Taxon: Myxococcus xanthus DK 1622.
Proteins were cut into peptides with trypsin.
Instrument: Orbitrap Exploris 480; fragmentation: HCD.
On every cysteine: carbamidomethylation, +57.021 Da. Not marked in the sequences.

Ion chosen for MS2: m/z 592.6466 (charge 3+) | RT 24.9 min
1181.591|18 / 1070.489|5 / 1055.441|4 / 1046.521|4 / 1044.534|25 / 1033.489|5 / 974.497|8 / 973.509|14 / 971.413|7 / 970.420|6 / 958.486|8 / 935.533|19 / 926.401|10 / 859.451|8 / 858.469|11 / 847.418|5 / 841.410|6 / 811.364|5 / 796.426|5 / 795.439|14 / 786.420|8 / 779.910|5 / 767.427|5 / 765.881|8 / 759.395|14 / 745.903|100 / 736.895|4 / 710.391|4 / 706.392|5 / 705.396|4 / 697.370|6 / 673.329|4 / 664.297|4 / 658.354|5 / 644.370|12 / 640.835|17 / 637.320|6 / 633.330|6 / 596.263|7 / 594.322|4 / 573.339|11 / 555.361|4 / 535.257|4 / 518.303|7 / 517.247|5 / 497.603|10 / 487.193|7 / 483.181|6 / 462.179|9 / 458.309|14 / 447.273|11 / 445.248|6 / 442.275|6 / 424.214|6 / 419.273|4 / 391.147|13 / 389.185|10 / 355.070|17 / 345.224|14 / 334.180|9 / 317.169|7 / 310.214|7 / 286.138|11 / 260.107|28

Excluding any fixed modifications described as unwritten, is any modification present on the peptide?
No, none.

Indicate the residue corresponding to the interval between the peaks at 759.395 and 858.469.
Here the gap is 99.074, a match for valine (V) with its residue mass of 99.068.

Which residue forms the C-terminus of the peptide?
Arginine [R].

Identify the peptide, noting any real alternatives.
1) GEVPLVHADVDADIVAR (firm)

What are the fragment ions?
286.138 b3; 310.214 int(VPL); 345.224 y3; 447.273 int(PLVH); 458.309 y4; 497.603 y14 3+; 573.339 y5; 640.835 y12 2+; 644.370 y6; 697.370 y13 2+; 736.895 y14-H2O 2+; 745.903 y14 2+; 759.395 y7; 765.881 b15 2+; 786.420 y15-H2O 2+; 795.439 y15 2+; 858.469 y8; 973.509 y9; 1044.534 y10; 1181.591 y11